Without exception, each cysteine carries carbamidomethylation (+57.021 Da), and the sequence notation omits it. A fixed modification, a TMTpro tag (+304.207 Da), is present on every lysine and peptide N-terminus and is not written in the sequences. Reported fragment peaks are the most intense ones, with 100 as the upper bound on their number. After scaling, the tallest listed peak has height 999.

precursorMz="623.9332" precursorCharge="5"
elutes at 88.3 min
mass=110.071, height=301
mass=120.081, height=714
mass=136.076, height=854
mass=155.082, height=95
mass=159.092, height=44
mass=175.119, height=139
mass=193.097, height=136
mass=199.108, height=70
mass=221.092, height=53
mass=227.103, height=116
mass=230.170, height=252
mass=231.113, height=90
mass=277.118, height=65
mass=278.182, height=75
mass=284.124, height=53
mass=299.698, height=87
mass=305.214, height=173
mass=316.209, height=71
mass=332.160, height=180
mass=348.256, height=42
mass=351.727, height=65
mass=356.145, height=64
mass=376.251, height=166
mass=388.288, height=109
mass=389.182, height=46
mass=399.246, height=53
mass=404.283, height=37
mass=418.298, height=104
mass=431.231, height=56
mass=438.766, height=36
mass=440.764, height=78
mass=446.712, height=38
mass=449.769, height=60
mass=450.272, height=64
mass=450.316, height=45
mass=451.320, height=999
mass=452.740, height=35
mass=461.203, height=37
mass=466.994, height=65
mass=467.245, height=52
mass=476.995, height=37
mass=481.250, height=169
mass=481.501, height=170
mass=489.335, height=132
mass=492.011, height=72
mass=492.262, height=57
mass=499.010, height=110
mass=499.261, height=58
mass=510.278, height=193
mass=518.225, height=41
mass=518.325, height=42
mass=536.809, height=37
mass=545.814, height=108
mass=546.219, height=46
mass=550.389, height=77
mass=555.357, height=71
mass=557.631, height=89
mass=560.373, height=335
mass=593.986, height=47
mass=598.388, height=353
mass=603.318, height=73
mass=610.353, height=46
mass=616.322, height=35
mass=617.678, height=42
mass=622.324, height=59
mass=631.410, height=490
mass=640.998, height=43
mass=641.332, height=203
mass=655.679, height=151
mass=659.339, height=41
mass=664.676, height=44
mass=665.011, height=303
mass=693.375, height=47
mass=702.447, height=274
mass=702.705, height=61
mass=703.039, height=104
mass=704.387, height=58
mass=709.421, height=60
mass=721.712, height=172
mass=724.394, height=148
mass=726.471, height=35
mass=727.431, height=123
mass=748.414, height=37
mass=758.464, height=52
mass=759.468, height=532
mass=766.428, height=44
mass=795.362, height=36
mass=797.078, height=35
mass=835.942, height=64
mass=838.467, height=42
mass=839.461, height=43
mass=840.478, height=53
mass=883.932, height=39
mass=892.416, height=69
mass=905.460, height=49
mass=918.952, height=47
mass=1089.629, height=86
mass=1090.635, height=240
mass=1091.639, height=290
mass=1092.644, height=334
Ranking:
  ASFNHFDKDHGGALGPEEFK: near certain
Theoretical neutral mass: 3114.6345 Da | Bonds covered: 14 of 19 | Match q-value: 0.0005 | Organism: Homo sapiens
Ions assigned:
mz,ion
451.320,y1
120.081,imm. F
598.388,y2
665.011,b13+++
110.071,imm. H
641.332,b12+++
305.214,tag ion
721.712,b15+++
376.251,b1
724.394,b4
727.431,y3
703.039,b14+++ M+1
557.631,b9+++
299.698,y2++
603.318,b10+++
356.145,internal PEE
835.942,b9++
702.705,b14+++
709.421,y3-H2O
622.324,b11+++
431.231,b5++
284.124,internal GPE
610.353,b3
838.467,y4-H2O
348.256,a1
797.078,b17+++

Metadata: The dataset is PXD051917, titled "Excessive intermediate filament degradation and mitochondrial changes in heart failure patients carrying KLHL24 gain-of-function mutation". Sample species: Homo sapiens. Proteolytic enzyme: trypsin. The instrument was Orbitrap Exploris 480, and the fragmentation method was HCD.